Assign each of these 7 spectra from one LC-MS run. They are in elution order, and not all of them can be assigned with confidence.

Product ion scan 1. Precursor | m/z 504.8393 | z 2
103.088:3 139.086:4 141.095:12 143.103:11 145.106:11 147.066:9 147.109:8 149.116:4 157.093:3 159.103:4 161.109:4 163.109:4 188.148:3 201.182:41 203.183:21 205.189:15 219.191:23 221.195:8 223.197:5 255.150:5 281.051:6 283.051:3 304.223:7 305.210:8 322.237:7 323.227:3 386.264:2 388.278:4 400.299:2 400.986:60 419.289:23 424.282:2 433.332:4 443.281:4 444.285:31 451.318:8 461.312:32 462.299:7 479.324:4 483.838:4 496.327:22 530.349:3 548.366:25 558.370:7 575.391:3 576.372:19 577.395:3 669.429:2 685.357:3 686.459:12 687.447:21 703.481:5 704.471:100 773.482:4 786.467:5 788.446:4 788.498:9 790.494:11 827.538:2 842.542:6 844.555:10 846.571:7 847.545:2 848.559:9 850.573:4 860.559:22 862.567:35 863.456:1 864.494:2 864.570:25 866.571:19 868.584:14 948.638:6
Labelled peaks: none
Best match: none found

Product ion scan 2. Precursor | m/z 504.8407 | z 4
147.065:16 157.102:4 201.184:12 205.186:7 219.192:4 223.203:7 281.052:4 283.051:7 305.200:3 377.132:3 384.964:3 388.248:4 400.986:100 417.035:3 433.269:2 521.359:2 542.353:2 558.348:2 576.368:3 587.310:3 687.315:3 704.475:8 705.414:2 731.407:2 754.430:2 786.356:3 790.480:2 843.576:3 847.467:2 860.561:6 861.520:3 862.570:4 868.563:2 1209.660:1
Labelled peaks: none
Best match: unknown

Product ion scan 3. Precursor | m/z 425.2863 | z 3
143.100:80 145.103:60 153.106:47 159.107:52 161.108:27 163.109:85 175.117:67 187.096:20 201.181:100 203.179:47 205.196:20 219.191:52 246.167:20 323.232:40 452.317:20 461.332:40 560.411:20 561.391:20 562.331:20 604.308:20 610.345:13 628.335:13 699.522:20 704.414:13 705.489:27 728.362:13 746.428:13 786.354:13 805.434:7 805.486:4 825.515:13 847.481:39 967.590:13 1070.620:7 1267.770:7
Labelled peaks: none
Best match: none found

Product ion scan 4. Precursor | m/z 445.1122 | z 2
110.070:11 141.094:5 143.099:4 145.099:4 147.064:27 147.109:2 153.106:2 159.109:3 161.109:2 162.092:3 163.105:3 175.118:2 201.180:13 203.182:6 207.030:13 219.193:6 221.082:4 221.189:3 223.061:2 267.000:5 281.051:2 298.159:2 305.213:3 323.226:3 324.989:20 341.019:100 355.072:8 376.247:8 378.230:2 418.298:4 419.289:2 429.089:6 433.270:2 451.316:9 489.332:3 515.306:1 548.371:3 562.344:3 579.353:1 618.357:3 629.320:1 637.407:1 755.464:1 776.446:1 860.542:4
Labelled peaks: none
Best match: no reliable match

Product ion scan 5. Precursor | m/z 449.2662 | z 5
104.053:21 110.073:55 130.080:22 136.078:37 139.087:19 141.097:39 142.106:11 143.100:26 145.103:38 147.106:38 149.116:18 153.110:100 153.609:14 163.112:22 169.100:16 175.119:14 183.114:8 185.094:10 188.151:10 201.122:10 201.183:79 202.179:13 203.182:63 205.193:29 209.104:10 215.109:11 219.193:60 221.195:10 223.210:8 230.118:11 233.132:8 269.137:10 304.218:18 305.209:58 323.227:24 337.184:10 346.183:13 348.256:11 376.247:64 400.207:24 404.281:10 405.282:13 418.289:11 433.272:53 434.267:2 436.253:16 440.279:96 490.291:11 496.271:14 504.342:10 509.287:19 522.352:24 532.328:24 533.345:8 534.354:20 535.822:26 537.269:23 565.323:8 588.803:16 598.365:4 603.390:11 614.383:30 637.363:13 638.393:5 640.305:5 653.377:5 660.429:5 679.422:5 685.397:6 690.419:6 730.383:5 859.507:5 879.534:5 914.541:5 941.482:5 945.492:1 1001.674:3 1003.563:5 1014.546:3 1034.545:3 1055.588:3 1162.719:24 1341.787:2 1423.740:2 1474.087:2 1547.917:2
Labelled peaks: none
Best match: unidentified

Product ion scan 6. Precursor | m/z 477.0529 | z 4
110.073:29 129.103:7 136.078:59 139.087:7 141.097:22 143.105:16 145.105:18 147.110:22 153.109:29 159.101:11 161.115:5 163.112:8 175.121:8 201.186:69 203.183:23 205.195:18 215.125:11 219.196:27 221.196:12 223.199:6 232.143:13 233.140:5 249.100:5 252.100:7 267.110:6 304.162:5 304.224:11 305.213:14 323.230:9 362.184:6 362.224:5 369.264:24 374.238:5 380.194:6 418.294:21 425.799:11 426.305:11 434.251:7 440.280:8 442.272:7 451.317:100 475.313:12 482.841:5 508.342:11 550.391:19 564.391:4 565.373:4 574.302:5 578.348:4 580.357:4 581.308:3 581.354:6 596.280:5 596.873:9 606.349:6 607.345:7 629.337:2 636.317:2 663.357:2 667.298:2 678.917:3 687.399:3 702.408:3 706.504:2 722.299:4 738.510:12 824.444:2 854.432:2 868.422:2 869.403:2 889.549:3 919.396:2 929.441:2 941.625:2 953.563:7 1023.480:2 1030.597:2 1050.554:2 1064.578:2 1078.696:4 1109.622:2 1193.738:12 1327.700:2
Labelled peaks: none
Best match: unassigned

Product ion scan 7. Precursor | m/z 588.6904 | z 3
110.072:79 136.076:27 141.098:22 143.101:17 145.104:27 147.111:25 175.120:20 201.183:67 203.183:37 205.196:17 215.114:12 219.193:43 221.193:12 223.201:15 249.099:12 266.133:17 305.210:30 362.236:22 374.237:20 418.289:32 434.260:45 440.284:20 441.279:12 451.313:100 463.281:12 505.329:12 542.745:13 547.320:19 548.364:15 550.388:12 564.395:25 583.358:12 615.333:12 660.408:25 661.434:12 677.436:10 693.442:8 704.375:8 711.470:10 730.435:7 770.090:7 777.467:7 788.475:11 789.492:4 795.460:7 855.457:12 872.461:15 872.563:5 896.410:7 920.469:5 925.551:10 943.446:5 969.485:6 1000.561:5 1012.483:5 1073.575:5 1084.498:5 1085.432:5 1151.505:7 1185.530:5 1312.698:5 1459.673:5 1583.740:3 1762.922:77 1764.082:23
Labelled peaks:
451.313,y_1+
564.395,y_2+
711.470,y_3+
434.260,b_1+
788.475,b_4+
925.551,b_5+
463.281,b_5++
110.072,immonium H
Best match: [iTRAQ8plex]-ELLQHQFLK[iTRAQ8plex]
Probability: 75%
Could also be: nothing close

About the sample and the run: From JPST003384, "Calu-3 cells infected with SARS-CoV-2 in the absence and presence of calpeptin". Taxonomy: Homo sapiens. The sample: strain: Calu-3; material: cells. Cleaved with trypsin. Source instrument: TripleTOF 5600.